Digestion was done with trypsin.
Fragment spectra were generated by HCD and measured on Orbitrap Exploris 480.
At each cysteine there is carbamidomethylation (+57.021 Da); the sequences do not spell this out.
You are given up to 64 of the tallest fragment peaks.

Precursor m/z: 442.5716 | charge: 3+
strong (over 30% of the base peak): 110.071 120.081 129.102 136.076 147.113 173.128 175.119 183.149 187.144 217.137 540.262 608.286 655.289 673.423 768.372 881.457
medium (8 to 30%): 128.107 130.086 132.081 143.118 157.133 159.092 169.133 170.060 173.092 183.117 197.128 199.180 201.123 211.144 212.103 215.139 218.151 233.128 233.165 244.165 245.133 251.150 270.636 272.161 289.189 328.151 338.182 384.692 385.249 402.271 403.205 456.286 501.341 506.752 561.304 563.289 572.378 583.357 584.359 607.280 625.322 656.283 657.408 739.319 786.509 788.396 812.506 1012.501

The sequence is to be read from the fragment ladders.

Precursor at m/z 442.5716 and 3+, hence neutral mass 1324.693 Da.

y series, C-terminal end first, starting from the mass of water plus a proton (19.018):
y1 175.119: +156.101 = R
y3 403.205: +228.086 = a gap that fits M + P, or N + N (order open)
y4 540.262: +137.057 = H
y5 655.289: +115.027 = D
y6 768.372: +113.083 = L/I
y7 881.457: +113.085 = L/I
y8 1012.501: +131.044 = M
Remainder from the last y ion to MH+: 313.20 = a gap, not read here

Combined: (313.20 Da)MLLDH(228.086 Da)R. These steps give only the mass of each gap. L stands for leucine or isoleucine, which have the same mass.

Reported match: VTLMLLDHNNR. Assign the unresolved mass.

VTL accounts for the 313.20 gap (calc. 313.200).
NN accounts for the 228.086 gap (calc. 228.086).
The peptide's calculated mass is 1324.692 Da.

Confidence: confident
Ions assigned: y1 = 175.119 | y3 = 403.205 | y4 = 540.262 | y4^2+ = 270.636 | y5 = 655.289 | y5^2+ = 328.151 | y6 = 768.372 | y6^2+ = 384.692 | y7 = 881.457 | y8 = 1012.501 | y8^2+ = 506.752 | y9^2+ = 563.289 | b2 = 201.123 | a2 = 173.128 | immonium H = 110.071